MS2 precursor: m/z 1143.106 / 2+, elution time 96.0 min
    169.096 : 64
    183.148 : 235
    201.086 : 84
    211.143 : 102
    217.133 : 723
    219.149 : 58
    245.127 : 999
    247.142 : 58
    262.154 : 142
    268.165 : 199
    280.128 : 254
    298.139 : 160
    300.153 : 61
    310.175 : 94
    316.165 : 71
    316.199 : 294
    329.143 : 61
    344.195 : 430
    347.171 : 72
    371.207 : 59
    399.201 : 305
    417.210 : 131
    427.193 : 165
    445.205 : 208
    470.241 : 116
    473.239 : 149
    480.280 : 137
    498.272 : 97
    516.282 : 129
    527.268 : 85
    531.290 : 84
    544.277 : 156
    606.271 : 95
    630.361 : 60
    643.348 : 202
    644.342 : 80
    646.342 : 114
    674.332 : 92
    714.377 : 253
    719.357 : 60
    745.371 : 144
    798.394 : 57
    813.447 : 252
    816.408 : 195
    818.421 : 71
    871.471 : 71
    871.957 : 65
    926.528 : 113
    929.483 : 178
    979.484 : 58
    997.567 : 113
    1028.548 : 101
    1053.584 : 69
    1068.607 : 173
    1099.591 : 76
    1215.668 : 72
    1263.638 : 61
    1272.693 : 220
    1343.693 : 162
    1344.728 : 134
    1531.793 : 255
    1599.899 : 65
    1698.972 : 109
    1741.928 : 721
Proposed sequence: EAPFVPIGMAGFAAIVAYGLYK (99%)
Mods: none
Explained intensity: 46%
Bonds covered: 15 of 21
Measured neutral mass: 2284.197 Da
Order not shown by the fragments: E1-A2, P6-I7, G8-A10, G19-L20, Y21-K22
Annotated peaks:
  201.09 b2
  268.17 int. PIG
  280.13 b3-H2O
  298.14 b3
  310.18 y2
  316.17 int. APF
  344.20 int. PFV
  347.17 int. AGFA
  417.21 a4
  427.19 b4-H2O
  445.21 b4
  470.24 int. PIGMA
  480.28 y4
  516.28 a5
  544.28 b5
  643.35 y5
  714.38 y6
  813.45 y7
  871.47 y17++
  926.53 y8
  997.57 y9
  1068.61 y10
  1215.67 y11
  1272.69 y12
  1531.79 y15
  1741.93 y17

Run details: The sample is from Canis lupus familiaris. Conditions of this sample: strain: MDCK; material: cells; genotype: FLAG-tagged ASK1 stable expression with tetracycline-inducible Scrib shRNA; extract: biotin switch, anti-FLAG immunoprecipitation of ASK1, trypsin digest. The digest was prepared with trypsin. Data were collected on Q Exactive.